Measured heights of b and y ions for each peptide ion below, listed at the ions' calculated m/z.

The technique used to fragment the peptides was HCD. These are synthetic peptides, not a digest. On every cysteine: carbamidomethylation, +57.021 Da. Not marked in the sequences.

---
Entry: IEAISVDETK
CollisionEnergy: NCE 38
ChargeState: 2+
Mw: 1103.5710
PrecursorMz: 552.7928
ms2:
- [147.113, 100, "y1"]
- [243.134, 1000, "b2"]
- [248.160, 360, "y2"]
- [314.171, 370, "b3"]
- [377.203, 160, "y3"]
- [492.230, 390, "y4"]
- [591.298, 170, "y5"]
- [678.330, 630, "y6"]
- [791.415, 190, "y7"]
- [862.452, 430, "y8"]
- [991.494, 140, "y9"]

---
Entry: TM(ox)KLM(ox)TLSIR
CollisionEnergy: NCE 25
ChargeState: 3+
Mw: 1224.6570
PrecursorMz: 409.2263
ms2:
- [175.119, 120, "y1"]
- [188.121, 20, "y3 2+"]
- [244.663, 20, "y4 2+"]
- [288.203, 90, "y2"]
- [319.156, 20, "b5 2+"]
- [368.705, 20, "y6 2+"]
- [369.680, 50, "b6 2+"]
- [375.235, 1000, "y3"]
- [377.185, 20, "b3"]
- [425.247, 10, "y7 2+"]
- [426.222, 20, "b7 2+"]
- [488.319, 290, "y4"]
- [489.294, 560, "y8 2+"]
- [490.269, 20, "b4"]
- [562.812, 550, "y9 2+"]
- [589.367, 270, "y5"]
- [637.305, 30, "b5"]
- [736.402, 70, "y6"]
- [738.352, 40, "b6"]
- [849.486, 60, "y7"]

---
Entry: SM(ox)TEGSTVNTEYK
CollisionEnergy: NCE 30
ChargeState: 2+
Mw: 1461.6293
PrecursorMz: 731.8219
ms2:
- [147.113, 110, "y1"]
- [235.075, 810, "b2"]
- [310.176, 240, "y2"]
- [336.122, 220, "b3"]
- [439.219, 80, "y3"]
- [465.165, 50, "b4"]
- [540.266, 130, "y4"]
- [654.309, 320, "y5"]
- [753.378, 160, "y6"]
- [854.425, 200, "y7"]
- [941.457, 200, "y8"]
- [998.479, 1000, "y9"]
- [1127.521, 390, "y10"]
- [1153.468, 20, "b11"]
- [1228.569, 920, "y11"]

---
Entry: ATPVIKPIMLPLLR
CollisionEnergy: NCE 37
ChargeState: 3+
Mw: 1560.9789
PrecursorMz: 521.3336
ms2:
- [173.092, 160, "b2"]
- [175.119, 110, "y1"]
- [249.674, 230, "y4 2+"]
- [288.203, 60, "y2"]
- [306.216, 10, "y5 2+"]
- [369.213, 10, "b4"]
- [401.287, 110, "y3"]
- [476.804, 60, "y8 2+"]
- [498.340, 1000, "y4"]
- [540.852, 80, "y9 2+"]
- [611.424, 170, "y5"]
- [695.454, 30, "y12 2+"]
- [742.464, 210, "y6"]
- [855.548, 60, "y7"]
- [952.601, 690, "y8"]
- [1080.696, 70, "y9"]
- [1193.780, 50, "y10"]

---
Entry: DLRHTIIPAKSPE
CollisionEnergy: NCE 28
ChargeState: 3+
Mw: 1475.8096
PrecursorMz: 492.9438
ms2:
- [148.060, 30, "y1"]
- [245.113, 180, "y2"]
- [261.643, 20, "b4 2+"]
- [312.167, 310, "b5 2+"]
- [314.669, 560, "y6 2+"]
- [332.145, 70, "y3"]
- [368.709, 610, "b6 2+"]
- [371.211, 90, "y7 2+"]
- [385.219, 70, "b3"]
- [425.251, 340, "b7 2+"]
- [460.240, 50, "y4"]
- [522.278, 60, "b4"]
- [531.277, 60, "y5"]
- [573.343, 40, "b10 2+"]
- [616.859, 80, "b11 2+"]
- [623.326, 190, "b5"]
- [628.330, 1000, "y6"]
- [736.410, 410, "b6"]
- [741.414, 130, "y7"]
- [849.494, 170, "b7"]

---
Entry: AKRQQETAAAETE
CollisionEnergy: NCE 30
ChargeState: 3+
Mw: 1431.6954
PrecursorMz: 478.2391
ms2:
- [148.060, 1000, "y1"]
- [249.108, 640, "y2"]
- [371.204, 50, "b6 2+"]
- [421.728, 90, "b7 2+"]
- [457.246, 330, "b8 2+"]
- [492.765, 820, "b9 2+"]
- [528.283, 800, "b10 2+"]
- [592.805, 570, "b11 2+"]
- [612.358, 40, "b5"]
- [643.328, 120, "b12 2+"]
- [741.400, 90, "b6"]
- [842.448, 50, "b7"]
- [913.485, 80, "b8"]
- [984.522, 140, "b9"]
- [1055.559, 70, "b10"]
- [1184.602, 40, "b11"]

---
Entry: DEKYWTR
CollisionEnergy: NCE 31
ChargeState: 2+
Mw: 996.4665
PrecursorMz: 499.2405
ms2:
- [175.119, 90, "y1"]
- [245.077, 60, "b2"]
- [276.167, 120, "y2"]
- [373.172, 30, "b3"]
- [377.206, 340, "y5 2+"]
- [441.727, 170, "y6 2+"]
- [462.246, 470, "y3"]
- [536.235, 80, "b4"]
- [625.309, 1000, "y4"]
- [753.404, 260, "y5"]